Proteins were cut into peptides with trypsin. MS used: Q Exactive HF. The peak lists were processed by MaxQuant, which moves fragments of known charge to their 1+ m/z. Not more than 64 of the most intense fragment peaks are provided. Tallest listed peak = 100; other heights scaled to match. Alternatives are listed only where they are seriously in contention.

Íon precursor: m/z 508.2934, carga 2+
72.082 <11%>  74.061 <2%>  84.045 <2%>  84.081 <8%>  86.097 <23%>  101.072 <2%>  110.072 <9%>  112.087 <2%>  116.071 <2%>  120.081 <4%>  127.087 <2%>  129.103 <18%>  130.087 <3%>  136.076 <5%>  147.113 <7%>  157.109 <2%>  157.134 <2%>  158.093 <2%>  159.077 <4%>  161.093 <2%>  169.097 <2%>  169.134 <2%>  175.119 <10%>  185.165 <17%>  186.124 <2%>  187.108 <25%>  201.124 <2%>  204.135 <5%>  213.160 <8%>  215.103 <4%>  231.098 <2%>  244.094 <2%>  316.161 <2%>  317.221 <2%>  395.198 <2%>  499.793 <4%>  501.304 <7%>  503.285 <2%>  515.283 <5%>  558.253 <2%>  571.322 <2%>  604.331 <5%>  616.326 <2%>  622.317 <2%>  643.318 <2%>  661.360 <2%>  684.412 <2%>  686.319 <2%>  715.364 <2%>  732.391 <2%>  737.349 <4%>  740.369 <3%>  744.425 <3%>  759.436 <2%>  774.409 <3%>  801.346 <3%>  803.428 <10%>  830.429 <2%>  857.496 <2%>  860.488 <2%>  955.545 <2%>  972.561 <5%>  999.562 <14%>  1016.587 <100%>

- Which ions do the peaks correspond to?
  - 147.113: y1+ +K
- 204.135: y2+ +G
- 501.304: y5+ +PVT
- 616.326: y6+ +D
- 744.425: y7+ +K
- 159.077: b2+ +TG
- 515.283: b5+ +IKD
- 129.103: y1-H2O+
- 130.087: y1-NH3+
- 186.124: y2-H2O+
- 187.108: y2-NH3+
- 74.061: a1+
- 72.082: imm(V)
- 84.081: imm(K-NH3)
- 86.097: imm(L/I)

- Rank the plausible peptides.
  TGIKDPVTGK (high)

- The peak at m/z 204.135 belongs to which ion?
  The peak at m/z 204.135 is assigned to y2+, which represents the last 2 residues (GK), charge 1+.

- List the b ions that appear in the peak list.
  b2 and b5.